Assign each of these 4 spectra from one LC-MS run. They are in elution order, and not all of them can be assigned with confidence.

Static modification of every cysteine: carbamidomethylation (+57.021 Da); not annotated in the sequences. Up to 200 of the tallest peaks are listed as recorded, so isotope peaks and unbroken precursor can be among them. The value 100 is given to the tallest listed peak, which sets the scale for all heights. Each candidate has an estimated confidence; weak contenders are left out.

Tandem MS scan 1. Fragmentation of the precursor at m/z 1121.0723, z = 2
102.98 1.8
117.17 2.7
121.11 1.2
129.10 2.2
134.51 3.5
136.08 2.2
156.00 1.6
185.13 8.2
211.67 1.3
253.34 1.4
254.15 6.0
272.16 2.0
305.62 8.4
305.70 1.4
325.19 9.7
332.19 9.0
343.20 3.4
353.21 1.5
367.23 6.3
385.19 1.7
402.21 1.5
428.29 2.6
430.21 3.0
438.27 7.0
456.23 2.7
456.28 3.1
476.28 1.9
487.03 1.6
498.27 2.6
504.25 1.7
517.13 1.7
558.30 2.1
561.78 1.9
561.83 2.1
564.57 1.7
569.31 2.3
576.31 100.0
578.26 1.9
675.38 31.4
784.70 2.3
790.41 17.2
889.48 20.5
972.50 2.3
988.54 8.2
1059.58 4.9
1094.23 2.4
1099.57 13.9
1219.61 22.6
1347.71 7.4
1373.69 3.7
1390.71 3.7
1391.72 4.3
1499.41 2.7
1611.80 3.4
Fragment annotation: 332.19: y4, 576.31: y6 +PF, 675.38: y7 +V, 790.41: y8 +D, 889.48: y9 +V, 988.54: y10 +V, 1059.58: y11 +A, 1219.61: y12 +C, 185.13: b2 +AL, 343.20: b4 +AS, 456.28: b5 +L, 129.10: y1-H2O, 325.19: b4-H2O, 438.27: b5-H2O, 569.31: b6-H2O, 428.29: a5, 254.15: internal-LAS-H2O, 272.16: internal-LAS, 430.21: internal-CAVV, 136.08: imm Y
Peptide call: ALASLMTYK[Acetyl]CAVVDVPFGGAK as its M+1 isotope, near certain, 98%
Protein's organism: Mus musculus

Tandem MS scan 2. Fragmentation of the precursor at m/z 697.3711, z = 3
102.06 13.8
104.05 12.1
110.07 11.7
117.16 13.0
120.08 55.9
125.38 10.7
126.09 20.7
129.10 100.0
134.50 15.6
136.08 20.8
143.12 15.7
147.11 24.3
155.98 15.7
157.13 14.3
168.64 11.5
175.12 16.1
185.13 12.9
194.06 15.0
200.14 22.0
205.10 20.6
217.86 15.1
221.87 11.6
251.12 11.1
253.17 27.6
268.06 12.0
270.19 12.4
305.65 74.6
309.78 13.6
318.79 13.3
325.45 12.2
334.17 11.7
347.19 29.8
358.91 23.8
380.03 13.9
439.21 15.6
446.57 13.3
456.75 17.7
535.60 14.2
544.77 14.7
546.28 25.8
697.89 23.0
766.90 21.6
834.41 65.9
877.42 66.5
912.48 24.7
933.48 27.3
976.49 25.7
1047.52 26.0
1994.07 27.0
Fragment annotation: 147.11: y1 +K, 347.19: y3 +AE, 546.28: y6 +AGA, 877.42: y8 +CK[Carbamyl], 439.21: y8^2, 976.49: y9 +V, 1047.52: y10 +A, 205.10: b2 +FG, 129.10: y1-H2O, 912.48: b10-H2O, 102.06: imm E, 120.08: imm F
Peptide call: FGANAILGVSLAVCK[Carbamyl]AGAAEK, toss-up, 40%

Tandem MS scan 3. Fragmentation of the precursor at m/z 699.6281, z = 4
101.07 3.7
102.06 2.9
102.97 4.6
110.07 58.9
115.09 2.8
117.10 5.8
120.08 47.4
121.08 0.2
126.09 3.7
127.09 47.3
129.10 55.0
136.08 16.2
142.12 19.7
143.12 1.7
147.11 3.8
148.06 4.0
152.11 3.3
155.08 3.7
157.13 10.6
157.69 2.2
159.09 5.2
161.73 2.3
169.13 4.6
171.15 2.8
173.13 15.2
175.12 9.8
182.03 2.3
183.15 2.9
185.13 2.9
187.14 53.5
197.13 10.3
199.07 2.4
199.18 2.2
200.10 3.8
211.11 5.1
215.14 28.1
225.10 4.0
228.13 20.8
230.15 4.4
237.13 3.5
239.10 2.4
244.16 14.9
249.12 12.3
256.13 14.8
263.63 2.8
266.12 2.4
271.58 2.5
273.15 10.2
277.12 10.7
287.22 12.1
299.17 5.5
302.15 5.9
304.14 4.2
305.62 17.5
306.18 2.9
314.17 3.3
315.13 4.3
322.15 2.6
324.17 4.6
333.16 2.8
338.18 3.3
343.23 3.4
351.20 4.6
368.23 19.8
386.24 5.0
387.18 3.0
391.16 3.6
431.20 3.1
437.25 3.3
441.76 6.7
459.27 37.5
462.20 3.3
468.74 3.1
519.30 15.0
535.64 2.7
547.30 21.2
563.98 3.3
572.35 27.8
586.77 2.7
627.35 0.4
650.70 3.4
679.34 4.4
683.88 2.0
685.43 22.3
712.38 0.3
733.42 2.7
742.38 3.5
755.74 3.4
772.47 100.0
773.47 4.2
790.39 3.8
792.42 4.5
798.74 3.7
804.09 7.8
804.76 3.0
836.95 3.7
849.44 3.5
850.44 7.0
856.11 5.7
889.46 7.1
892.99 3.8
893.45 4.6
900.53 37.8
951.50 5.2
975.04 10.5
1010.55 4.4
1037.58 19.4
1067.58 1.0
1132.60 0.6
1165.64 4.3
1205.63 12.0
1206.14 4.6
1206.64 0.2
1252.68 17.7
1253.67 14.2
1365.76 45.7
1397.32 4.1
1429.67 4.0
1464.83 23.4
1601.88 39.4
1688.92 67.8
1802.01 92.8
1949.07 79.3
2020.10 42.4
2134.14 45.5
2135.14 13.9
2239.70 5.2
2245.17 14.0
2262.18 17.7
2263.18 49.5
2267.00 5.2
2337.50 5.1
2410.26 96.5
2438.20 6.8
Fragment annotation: 175.12: y1 +R, 459.27: y4 +GNI, 572.35: y5 +L, 685.43: y6 +L, 772.47: y7 +S, 900.53: y8 +Q, 1037.58: y9 +H, 519.30: y9^2, 1165.64: y10 +Q, 1252.68: y11 +S, 1365.76: y12 +I, 1464.83: y13 +V, 1601.88: y14 +H, 1688.92: y15 +S, 1802.01: y16 +L, 1949.07: y17 +F, 975.04: y17^2, 2020.10: y18 +A, 1010.55: y18^2, 2134.14: y19 +N, 1067.58: y19^2, 2263.18: y20 +E, 2410.26: y21 +F, 1205.63: y21^2, 804.09: y21^3, 215.14: b2 +IT, 441.76: y8-H2O^2, 892.99: y16-NH3^2, 2245.17: y20-H2O, 197.13: b2-H2O, 187.14: a2, 225.10: internal-SH, 228.13: internal-NI, 237.13: internal-HV, 249.12: internal-FE-CO, 266.12: internal-QH, 277.12: internal-FE, 315.13: internal-ENA, 324.17: internal-SHV, 333.16: internal-NAF, 338.18: internal-LSH, 391.16: internal-FEN, 437.25: internal-LSHV, 462.20: internal-FENA, 101.07: imm Q, 102.06: imm E, 110.07: imm H, 120.08: imm F, 126.09: imm K(ac)-NH3, 143.12: imm K(ac), 121.08: imm F M+1, 773.47: y7 M+1, 1206.14: y21^2 M+1, 1206.64: y21^2 M+2, 1253.67: y11 M+1, 2135.14: y19 M+1
Peptide call: ITK[Acetyl]FENAFLSHVISQHQSLLGNIR as its M+1 isotope, near certain, 98%
Protein's organism: Mus musculus

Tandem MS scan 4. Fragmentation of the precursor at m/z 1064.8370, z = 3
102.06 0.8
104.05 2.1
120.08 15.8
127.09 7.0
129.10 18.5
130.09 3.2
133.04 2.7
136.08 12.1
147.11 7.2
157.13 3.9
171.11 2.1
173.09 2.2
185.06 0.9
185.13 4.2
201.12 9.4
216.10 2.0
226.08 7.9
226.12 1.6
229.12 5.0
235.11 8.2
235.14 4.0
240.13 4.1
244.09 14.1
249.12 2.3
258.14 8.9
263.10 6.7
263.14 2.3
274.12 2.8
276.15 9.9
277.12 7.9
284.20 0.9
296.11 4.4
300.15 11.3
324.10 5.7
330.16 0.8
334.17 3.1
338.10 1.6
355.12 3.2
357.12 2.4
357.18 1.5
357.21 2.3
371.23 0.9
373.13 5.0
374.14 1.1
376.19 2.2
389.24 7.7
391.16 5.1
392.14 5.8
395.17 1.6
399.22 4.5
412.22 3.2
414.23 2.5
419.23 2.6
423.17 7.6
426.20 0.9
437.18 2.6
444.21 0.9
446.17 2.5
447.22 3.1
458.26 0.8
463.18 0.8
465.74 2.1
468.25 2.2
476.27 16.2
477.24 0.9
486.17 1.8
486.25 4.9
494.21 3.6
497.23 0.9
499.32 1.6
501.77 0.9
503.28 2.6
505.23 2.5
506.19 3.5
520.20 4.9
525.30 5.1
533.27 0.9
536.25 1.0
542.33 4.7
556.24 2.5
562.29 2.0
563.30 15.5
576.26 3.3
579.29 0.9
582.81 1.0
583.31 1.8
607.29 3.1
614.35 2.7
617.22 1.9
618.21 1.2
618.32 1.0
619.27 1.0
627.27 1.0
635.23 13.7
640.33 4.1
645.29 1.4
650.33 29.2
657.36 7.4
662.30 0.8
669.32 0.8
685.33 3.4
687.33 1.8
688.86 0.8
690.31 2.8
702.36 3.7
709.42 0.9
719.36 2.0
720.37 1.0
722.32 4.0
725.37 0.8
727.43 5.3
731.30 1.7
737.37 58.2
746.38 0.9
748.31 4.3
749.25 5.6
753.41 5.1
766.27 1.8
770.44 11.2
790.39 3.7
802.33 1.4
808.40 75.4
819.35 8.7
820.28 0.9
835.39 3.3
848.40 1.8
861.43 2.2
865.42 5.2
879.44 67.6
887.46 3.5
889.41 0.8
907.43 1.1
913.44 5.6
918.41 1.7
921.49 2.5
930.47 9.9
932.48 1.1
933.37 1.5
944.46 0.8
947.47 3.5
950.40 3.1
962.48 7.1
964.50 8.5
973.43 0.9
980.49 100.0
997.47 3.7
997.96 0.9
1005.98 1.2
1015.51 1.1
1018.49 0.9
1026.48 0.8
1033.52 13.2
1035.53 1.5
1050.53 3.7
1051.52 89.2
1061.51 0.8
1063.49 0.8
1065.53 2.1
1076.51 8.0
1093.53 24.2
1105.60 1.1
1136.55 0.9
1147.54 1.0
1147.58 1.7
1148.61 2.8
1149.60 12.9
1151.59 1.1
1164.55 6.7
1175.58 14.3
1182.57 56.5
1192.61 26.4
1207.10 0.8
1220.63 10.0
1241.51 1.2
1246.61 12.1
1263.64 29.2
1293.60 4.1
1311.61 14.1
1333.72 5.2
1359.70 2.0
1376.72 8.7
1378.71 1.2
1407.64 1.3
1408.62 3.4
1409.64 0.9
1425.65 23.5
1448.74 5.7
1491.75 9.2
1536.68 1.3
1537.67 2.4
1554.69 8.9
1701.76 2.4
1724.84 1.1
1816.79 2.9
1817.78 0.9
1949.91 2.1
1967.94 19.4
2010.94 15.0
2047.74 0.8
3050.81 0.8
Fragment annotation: 147.11: y1 +K, 276.15: y2 +E, 389.24: y3 +L, 476.27: y4 +S, 563.30: y5 +S, 650.33: y6 +S, 737.37: y7 +S, 808.40: y8 +A, 879.44: y9 +A, 980.49: y10 +T, 1051.52: y11 +A, 1182.57: y12 +M, 1311.61: y13 +E, 1425.65: y14 +N, 1554.69: y15 +E, 1701.76: y16 +F, 1816.79: y17 +D, 229.12: b2 +DI, 357.21: b3 +K, 486.25: b4 +E, 657.36: b5 +K[Carbamyl], 770.44: b6 +L, 930.47: b7 +C, 465.74: b7^2, 1093.53: b8 +Y, 1192.61: b9 +V, 1263.64: b10 +A, 1376.72: b11 +L, 688.86: b11^2, 1491.75: b12 +D, 746.38: b12^2, 2010.94: b16, 1005.98: b16^2, 129.10: y1-H2O, 130.09: y1-NH3, 258.14: y2-H2O, 371.23: y3-H2O, 458.26: y4-H2O, 719.36: y7-H2O, 790.39: y8-H2O, 861.43: y9-H2O, 962.48: y10-H2O, 1033.52: y11-H2O, 1164.55: y12-H2O, 1293.60: y13-H2O, 1407.64: y14-H2O, 1408.62: y14-NH3, 1536.68: y15-H2O, 1537.67: y15-NH3, 468.25: b4-H2O, 640.33: b5-NH3, 753.41: b6-NH3, 913.44: b7-NH3, 1076.51: b8-NH3, 1175.58: b9-NH3, 1246.61: b10-NH3, 1359.70: b11-NH3, 997.47: b16-NH3^2, 201.12: a2, 1065.53: a8, 157.13: internal-AL-CO, 171.11: internal-VA, 173.09: internal-AT, 185.13: internal-AL, 216.10: internal-EN-CO, 226.08: internal-EN-H2O, 235.11: internal-DF-CO, 235.14: internal-YV-CO, 244.09: internal-EN, 249.12: internal-FE-CO, 263.10: internal-DF, 263.14: internal-YV, 274.12: internal-LC, 277.12: internal-FE, 284.20: internal-VAL, 296.11: internal-CY-CO, 300.15: internal-ALD, 324.10: internal-CY, 330.16: internal-SLE, 334.17: internal-YVA, 355.12: internal-ENE-H2O, 373.13: internal-ENE, 374.14: internal-DFE-H2O, 376.19: internal-LDF, 391.16: internal-FEN, 392.14: internal-DFE, 399.22: internal-VALD, 414.23: internal-EK[Carbamyl]L, 423.17: internal-CYV, 437.18: internal-LCY, 446.17: internal-NEMA, 447.22: internal-ALDF, 494.21: internal-CYVA, 505.23: internal-LDFE, 506.19: internal-DFEN, 520.20: internal-FENE, 536.25: internal-LCYV, 542.33: internal-IKEK[Carbamyl], 102.06: imm E, 104.05: imm M, 120.08: imm F, 133.04: imm C(cam), 136.08: imm Y, 997.96: b16-NH3^2 M+1, 1409.64: y14-NH3 M+1
Peptide call: DIKEK[Carbamyl]LCYVALDFENEMATAASSSSLEK, very likely, 85%

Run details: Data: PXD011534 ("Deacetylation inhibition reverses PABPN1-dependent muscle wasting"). Sample source (organism): Mus musculus. Recorded for this sample: genotype: PABPN1 knockdown (shRNA); extract: acetyl-lysine peptide enrichment. The sample was digested using trypsin. Analysis was carried out on Q Exactive.